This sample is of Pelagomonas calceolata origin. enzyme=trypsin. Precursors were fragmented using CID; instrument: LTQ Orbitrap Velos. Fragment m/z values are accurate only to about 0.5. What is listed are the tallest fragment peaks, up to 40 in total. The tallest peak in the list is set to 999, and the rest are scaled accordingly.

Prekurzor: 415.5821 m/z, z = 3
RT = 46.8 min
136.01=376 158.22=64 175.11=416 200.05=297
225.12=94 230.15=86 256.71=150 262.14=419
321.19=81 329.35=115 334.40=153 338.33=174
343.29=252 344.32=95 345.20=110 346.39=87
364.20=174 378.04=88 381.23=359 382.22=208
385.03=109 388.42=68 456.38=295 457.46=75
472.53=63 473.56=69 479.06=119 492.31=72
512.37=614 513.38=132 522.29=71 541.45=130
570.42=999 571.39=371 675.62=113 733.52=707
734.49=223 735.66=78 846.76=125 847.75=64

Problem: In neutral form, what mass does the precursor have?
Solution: (m/z − 1.00728) × 3 = 1243.724 Da.

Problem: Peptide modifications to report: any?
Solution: Yes, report a TMT 6/10/11-plex tag on the N-terminus.

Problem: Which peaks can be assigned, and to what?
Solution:
y1	175.11
y2	262.14
y3^2	200.05
y4	512.37
y4^2	256.71
y5^2	338.33
b1	343.29
b2	456.38
b3	570.42
b4	733.52
b6^2	492.31
y1-NH3	158.22
y3-H2O	381.23
y5-H2O^2	329.35
imm(Y)	136.01
b2+i	457.46
y4+i	513.38
b3+i	571.39
b4+i	734.49

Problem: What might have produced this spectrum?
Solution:
* [+229.1629]-LINYLHSR (confidence 99%)

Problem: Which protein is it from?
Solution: 30S ribosomal protein S15 (PCAL00307_LOCUS18225, A0A7S4A3Z3), residues 217 to 224 (not unique: other genes encoding it, 1).

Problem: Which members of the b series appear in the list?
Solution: b1, b2, b3, b4 and b6.

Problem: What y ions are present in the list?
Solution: y1, y2, y3, y4 and y5.

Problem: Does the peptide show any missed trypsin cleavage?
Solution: No missed cleavages.